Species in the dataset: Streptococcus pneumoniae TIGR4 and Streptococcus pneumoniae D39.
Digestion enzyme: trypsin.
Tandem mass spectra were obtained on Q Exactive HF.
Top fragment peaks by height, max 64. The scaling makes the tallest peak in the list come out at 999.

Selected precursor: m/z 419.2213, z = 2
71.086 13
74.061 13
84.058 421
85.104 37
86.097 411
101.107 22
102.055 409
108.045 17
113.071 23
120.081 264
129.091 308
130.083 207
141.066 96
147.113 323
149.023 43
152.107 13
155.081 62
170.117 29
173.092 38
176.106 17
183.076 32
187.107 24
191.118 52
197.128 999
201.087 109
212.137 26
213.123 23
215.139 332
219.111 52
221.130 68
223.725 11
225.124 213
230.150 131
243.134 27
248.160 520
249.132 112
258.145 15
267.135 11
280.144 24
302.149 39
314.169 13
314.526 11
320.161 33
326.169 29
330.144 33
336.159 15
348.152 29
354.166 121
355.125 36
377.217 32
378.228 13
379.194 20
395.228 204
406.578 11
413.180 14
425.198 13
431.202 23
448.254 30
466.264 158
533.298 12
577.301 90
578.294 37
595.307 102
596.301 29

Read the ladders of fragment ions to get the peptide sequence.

The precursor m/z of 419.2213 at charge 2+ translates to a neutral mass of 836.428 Da.

y series from the C-terminal end, starting value H2O + H+ (19.018):
y1 147.113: +128.095 = K
y2 248.160: +101.047 = T
y3 395.228: +147.068 = F
y4 466.264: +71.036 = A
y5 595.307: +129.043 = E
From the end of the y ladder to the whole peptide (MH+): 242.13 = a gap that may be E + L/I, or K + N (this step gives no order)

Together the steps give <242.13>EAFTK, with each open stretch written as its mass.

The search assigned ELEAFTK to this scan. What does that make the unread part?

242.13 Da is EL, whose residues add up to 242.127.
The peptide's calculated mass is 836.428 Da.

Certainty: almost certain
Interpreted peaks: 74.061 is Imm-T, 86.097 is Imm-L/I, 101.107 is Imm-K, 102.055 is a1, 120.081 is Imm-F, 147.113 is y1, 173.092 is internal EA-CO, 183.076 is internal EA-H2O, 191.118 is internal AF-CO, 201.087 is internal EA, 215.139 is a2, 219.111 is internal AF, 225.124 is b2-H2O, 230.150 is y2-H2O, 243.134 is b2, 248.160 is y2, 302.149 is internal AFT-H2O, 314.169 is internal LEA, 320.161 is internal AFT, 354.166 is b3-H2O, 377.217 is y3-H2O, 395.228 is y3, 425.198 is b4-H2O, 448.254 is y4-H2O, 466.264 is y4, 577.301 is y5-H2O, 595.307 is y5